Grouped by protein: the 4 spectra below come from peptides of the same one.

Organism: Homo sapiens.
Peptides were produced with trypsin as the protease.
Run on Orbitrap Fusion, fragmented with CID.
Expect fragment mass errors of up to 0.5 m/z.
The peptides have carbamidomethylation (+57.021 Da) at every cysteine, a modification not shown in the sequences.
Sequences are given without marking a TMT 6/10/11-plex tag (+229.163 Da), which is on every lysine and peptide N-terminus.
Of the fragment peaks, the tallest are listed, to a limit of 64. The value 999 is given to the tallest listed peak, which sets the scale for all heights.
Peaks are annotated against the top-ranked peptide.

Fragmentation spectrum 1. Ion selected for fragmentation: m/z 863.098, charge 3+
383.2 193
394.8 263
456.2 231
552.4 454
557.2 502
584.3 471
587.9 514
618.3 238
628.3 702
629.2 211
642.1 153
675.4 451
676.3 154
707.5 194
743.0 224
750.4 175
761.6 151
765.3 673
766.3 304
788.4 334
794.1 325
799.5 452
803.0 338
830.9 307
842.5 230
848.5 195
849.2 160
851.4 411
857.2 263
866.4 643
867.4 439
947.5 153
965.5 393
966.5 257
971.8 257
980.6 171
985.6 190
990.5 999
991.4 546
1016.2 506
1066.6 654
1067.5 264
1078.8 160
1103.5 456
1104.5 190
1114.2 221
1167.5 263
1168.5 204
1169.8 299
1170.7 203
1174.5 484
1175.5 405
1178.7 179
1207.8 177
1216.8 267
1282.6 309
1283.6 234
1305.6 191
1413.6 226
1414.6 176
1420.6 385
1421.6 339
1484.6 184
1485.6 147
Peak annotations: 456.2: y4; 557.2: y5; 628.3: y6; 765.3: y7; 383.2: y7^2; 866.4: y8; 965.5: y9; 1167.5: y11; 584.3: y11^2; 1282.6: y12; 642.1: y12^2; 1413.6: y13; 707.5: y13^2; 1484.6: y14; 743.0: y14^2; 799.5: y15^2; 985.6: y19^2; 1078.8: y21^2; 1114.2: y22^2; 618.3: b4; 675.4: b5; 788.4: b6; 394.8: b6^2; 990.5: b8; 1103.5: b9; 1174.5: b10; 1305.6: b11; 1420.6: b12; 761.6: b13^2; 980.6: b17^2; 1016.2: b18^2; 1178.7: b21^2; 947.5: y9-H2O; 803.0: b14-H2O^2; 1169.8: b21-H2O^2; 1066.6: y10 or b19^2; 629.2: y6 13C; 676.3: b5 13C; 766.3: y7 13C; 867.4: y8 13C; 966.5: y9 13C; 991.4: b8 13C; 1104.5: b9 13C; 1168.5: y11 13C; 1175.5: b10 13C; 1283.6: y12 13C; 1414.6: y13 13C; 1421.6: b12 13C; 1485.6: y14 13C
Best candidate: MASVGLSDIAMDTTVTHATSHGR
Estimated confidence: 0.99
Lower-ranked matches: none close

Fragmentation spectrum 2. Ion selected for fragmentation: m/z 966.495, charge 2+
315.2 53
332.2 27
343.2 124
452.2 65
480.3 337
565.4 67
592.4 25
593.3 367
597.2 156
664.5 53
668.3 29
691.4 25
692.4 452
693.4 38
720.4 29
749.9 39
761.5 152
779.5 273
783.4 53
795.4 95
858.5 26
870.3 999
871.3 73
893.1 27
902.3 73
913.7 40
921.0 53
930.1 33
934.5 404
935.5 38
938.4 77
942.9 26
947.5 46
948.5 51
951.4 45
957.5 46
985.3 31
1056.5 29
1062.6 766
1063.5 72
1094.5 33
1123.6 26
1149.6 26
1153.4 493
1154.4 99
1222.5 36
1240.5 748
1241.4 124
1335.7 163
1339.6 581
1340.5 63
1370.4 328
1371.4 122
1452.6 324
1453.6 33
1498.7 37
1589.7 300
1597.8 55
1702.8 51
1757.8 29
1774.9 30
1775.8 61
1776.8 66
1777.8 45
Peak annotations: 597.2: y4; 783.4: y6; 870.3: y7; 985.3: y8; 1056.5: y9; 1153.4: y10; 1240.5: y11; 1339.6: y12; 1452.6: y13; 1589.7: y14; 795.4: y14^2; 343.2: b1; 480.3: b2; 593.3: b3; 692.4: b4; 779.5: b5; 947.5: b7; 1062.6: b8; 1149.6: b9; 1335.7: b11; 668.3: b11^2; 1498.7: b12; 749.9: b12^2; 1597.8: b13; 1757.8: b14; 1222.5: y11-H2O; 761.5: b5-H2O; 858.5: b6-H2O; 315.2: a1; 452.2: a2; 565.4: a3; 664.5: a4; 957.5: p-H2O^2; 693.4: b4 13C; 871.3: y7 13C; 1063.5: b8 13C; 1154.4: y10 13C; 1241.4: y11 13C; 1340.5: y12 13C; 1453.6: y13 13C
Best candidate: LHLVSPADSGEYVCR
Estimated confidence: 0.99
Lower-ranked matches: none close

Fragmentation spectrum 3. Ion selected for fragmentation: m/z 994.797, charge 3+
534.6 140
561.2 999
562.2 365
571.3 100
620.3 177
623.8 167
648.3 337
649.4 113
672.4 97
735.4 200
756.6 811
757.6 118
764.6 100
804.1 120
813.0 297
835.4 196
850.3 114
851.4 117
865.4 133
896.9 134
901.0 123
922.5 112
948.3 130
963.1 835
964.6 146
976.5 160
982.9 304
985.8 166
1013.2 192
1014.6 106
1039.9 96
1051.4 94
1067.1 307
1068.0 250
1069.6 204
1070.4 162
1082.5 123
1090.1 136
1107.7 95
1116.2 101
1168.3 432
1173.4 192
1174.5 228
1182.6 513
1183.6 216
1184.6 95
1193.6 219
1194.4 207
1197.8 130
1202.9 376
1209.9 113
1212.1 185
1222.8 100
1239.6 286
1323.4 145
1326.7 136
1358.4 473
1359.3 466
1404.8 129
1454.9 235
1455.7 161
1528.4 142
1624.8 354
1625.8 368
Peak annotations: 561.2: y4; 648.3: y5; 735.4: y6; 850.3: y7; 1173.4: y9; 1358.4: y11; 1528.4: y13; 901.0: y16^2; 571.3: b3; 672.4: b4; 835.4: b5; 922.5: b6; 1069.6: b7; 1182.6: b8; 1239.6: b9; 1326.7: b10; 1454.9: b11; 756.6: b12^2; 1624.8: b13; 813.0: b13^2; 985.8: b16^2; 1067.1: b17^2; 1168.3: b19^2; 1212.1: b20^2; 1404.8: b23^2; 804.1: b13-H2O^2; 976.5: b16-H2O^2; 1202.9: b20-H2O^2; 562.2: y4 13C; 649.4: y5 13C; 1070.4: b7 13C; 1183.6: b8 13C; 1359.3: y11 13C; 1625.8: b13 13C
Best candidate: LDLTYSFLGSQGIGQCYDSSPCER
Estimated confidence: 0.99
Lower-ranked matches: none close

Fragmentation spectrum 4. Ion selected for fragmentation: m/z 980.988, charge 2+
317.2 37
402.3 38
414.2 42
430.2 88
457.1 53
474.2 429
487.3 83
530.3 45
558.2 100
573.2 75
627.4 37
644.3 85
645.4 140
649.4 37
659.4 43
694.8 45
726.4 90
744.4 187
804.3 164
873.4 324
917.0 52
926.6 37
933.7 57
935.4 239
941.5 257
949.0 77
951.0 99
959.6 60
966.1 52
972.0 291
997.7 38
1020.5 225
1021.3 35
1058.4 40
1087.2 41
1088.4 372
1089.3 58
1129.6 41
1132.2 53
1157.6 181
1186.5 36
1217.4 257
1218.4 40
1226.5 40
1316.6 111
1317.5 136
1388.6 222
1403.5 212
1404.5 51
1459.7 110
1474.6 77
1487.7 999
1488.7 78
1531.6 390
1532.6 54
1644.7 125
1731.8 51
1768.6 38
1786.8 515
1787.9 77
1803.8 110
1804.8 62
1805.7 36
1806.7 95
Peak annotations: 474.2: y4; 573.2: y5; 644.3: y6; 804.3: y7; 941.5: y8; 1088.4: y9; 1217.4: y10; 1316.6: y11; 1403.5: y12; 1474.6: y13; 1531.6: y14; 1644.7: y15; 317.2: b1; 430.2: b2; 487.3: b3; 558.2: b4; 645.4: b5; 744.4: b6; 873.4: b7; 1020.5: b8; 1157.6: b9; 1317.5: b10; 1388.6: b11; 694.8: b11^2; 1487.7: b12; 1786.8: b15; 457.1: y4-NH3; 726.4: b6-H2O; 402.3: a2; 530.3: a4; 1129.6: a9; 1459.7: a12; 972.0: p-H2O^2; 1021.3: b8 13C; 1089.3: y9 13C; 1218.4: y10 13C; 1404.5: y12 13C; 1488.7: b12 13C; 1532.6: y14 13C; 1787.9: b15 13C
Best candidate: SIGASVEFHCAVPSDR
Estimated confidence: 0.99
Lower-ranked matches: none close

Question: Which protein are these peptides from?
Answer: Basement membrane-specific heparan sulfate proteoglycan core protein (HSPG2, P98160).